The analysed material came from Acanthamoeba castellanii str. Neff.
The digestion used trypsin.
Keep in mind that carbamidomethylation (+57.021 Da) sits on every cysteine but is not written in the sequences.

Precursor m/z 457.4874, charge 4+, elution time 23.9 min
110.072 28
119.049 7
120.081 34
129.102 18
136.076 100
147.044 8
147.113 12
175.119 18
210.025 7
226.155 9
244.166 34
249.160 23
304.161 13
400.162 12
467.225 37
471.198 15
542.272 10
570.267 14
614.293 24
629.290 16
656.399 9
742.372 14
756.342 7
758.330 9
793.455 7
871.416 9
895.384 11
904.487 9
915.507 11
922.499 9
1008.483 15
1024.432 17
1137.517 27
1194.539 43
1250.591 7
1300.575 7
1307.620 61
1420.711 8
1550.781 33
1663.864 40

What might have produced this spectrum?
YLLRDEDEHELGLPK (firm, 99%)

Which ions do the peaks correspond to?
Imm-H 110.072 | y1-H2O 129.102 | Imm-Y 136.076 | y1 147.113 | y2-H2O 226.155 | y2 244.166 | a2 249.160 | y6 656.399 | y7 793.455 | y8-H2O 904.487 | y8 922.499 | b10 1300.575 | y13 1550.781 | y14 1663.864

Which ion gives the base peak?
The ion Imm-Y accounts for m/z 136.076: the immonium ion of tyrosine.

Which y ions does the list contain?
y1, y2, y6, y7, y8, y13 and y14.